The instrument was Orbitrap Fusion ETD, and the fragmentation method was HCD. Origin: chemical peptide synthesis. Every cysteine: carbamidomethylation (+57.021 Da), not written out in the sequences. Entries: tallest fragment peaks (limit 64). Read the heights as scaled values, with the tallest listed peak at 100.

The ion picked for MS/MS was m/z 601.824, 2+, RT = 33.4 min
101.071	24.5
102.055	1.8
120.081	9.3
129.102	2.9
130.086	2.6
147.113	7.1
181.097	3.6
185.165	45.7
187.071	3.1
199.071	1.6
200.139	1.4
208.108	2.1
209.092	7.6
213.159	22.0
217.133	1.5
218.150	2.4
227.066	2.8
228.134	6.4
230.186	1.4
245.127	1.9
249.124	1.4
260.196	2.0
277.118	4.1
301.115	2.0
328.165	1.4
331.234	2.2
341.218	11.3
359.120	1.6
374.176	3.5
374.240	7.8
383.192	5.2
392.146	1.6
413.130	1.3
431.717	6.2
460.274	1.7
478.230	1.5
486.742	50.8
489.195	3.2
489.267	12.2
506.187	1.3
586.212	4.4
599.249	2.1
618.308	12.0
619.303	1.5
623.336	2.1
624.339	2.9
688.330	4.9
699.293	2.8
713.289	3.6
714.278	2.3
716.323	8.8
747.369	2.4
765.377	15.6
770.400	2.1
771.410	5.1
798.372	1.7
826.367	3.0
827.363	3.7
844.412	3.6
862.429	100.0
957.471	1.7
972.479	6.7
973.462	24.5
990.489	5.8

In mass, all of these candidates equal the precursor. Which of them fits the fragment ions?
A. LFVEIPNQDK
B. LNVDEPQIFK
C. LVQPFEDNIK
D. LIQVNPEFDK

C

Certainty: confident
Fragment annotation:
mz,ion
101.071,Q immonium
102.055,E immonium
120.081,F immonium
129.102,y(1)-H2O
130.086,y(1)-NH3
147.113,y(1)
185.165,a(2)
200.139,internal VQ-CO
213.159,b(2)
217.133,internal PF-CO
228.134,internal VQ
245.127,internal PF
249.124,internal FE-CO
260.196,y(2)
277.118,internal FE
341.218,b(3)
359.120,internal EDN
374.176,internal PFE
374.240,y(3)
383.192,y(6)^2+
392.146,internal FED
431.717,y(7)^2+
486.742,y(8)-H2O^2+
489.195,internal PFED
489.267,y(4)
506.187,internal FEDN
618.308,y(5)
619.303,y(5) 13C
716.323,internal PFEDNI
747.369,y(6)-H2O
765.377,y(6)
844.412,y(7)-H2O
862.429,y(7)
972.479,y(8)-H2O
973.462,y(8)-NH3
990.489,y(8)